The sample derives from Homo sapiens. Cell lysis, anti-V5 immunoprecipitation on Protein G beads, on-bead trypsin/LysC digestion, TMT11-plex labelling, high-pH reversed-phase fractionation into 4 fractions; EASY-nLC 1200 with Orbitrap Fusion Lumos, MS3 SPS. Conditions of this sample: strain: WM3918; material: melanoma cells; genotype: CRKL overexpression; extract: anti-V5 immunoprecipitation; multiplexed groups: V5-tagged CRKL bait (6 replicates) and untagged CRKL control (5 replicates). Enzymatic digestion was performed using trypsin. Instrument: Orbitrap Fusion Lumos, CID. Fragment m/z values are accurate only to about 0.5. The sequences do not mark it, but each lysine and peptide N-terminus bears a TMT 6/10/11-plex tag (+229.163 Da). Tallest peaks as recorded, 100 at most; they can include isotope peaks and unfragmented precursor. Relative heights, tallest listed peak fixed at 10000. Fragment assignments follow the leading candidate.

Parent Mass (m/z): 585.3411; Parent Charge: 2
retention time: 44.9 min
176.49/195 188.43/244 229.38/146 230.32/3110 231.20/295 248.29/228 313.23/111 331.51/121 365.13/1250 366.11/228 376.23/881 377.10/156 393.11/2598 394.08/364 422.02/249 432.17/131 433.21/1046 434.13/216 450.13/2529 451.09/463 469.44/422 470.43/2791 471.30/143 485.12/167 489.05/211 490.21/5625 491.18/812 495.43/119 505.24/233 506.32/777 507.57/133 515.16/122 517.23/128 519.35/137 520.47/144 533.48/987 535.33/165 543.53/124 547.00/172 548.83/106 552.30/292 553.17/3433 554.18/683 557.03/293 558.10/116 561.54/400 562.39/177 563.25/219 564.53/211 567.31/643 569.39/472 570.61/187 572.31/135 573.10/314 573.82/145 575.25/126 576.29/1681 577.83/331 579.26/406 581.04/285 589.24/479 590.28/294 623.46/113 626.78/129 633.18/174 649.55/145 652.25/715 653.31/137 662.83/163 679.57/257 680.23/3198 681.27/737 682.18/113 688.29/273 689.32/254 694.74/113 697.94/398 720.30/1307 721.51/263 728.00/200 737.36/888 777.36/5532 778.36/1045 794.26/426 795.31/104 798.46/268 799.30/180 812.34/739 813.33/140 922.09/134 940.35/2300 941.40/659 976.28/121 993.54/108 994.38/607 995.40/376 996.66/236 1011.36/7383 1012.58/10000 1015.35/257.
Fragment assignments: 376.23 (y1 +K) | 433.21 (y2 +G) | 490.21 (y3 +G) | 589.24 (y4 +V) | 720.30 (y5 +M) | 777.36 (y6 +G) | 393.11 (b1 +Y) | 450.13 (b2 +G) | 680.23 (b4 +MV) | 737.36 (b5 +G) | 794.26 (b6 +G) | 563.25 (b3-H2O) | 365.13 (a1) | 553.17 (a3) | 652.25 (a4) | 576.29 (precursor-H2O++) | 377.10 (y1 M+1) | 394.08 (b1 M+1) | 434.13 (y2 M+1) | 451.09 (b2 M+1) | 491.18 (y3 M+1) | 681.27 (b4 M+1) | 778.36 (y6 M+1) | 795.31 (b6 M+1)
Matches: {"YGMVGGK": "almost certain"}
Molecular formula: C47[13C]8H90N10[15N]2O13S
Cleavages seen: 6 of 6
Source protein: Trinucleotide repeat-containing gene 6B protein (TNRC6B, Q9UPQ9)
Location: 1382-1388
Organism: Homo sapiens
Cleavage: one end was not made by the enzyme